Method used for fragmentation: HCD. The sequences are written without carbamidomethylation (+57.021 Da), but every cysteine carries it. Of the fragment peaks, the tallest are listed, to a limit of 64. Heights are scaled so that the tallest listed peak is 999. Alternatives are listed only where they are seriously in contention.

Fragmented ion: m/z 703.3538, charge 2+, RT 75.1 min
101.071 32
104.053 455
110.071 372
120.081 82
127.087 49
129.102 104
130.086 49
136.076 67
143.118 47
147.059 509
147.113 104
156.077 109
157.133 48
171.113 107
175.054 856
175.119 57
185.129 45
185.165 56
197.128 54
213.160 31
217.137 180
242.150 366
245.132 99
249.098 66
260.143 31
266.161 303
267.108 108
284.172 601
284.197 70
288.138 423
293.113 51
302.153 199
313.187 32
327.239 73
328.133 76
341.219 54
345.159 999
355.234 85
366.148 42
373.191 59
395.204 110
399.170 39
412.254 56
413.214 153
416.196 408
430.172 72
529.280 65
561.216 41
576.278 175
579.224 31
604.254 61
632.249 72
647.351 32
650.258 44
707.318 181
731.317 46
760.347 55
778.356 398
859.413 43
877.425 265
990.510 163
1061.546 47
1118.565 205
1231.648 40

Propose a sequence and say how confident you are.
- [Carbamyl]-MLGALVAMYEHK (0.99)

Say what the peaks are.
104.053 imm(M); 110.071 imm(H); 129.102 y1-H2O; 130.086 y1-NH3; 136.076 imm(Y); 143.118 LG-CO internal; 147.059 a1; 147.113 y1; 157.133 AL-CO internal; 171.113 LG internal; 175.054 b1; 185.129 AL internal; 185.165 LV-CO internal; 213.160 LV internal; 242.150 LGA internal; 249.098 EH-H2O internal; 260.143 a2; 266.161 y2-H2O; 267.108 EH internal; 284.172 y2; 284.197 ALV internal; 288.138 b2; 293.113 YE internal; 302.153 VAM internal; 341.219 GALV internal; 345.159 b3; 355.234 LGAL internal; 366.148 AMY internal; 395.204 y3-H2O; 413.214 y3; 416.196 b4; 430.172 YEH internal; 529.280 b5; 561.216 MYEH internal; 576.278 y4; 707.318 y5; 760.347 y6-H2O; 778.356 y6; 859.413 y7-H2O; 877.425 y7; 990.510 y8; 1061.546 y9; 1118.565 y10; 1231.648 y11

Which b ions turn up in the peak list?
b1, b2, b3, b4 and b5.

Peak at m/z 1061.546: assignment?
m/z 1061.546 is y9: the last 9 residues (ALVAMYEHK), charge 1+.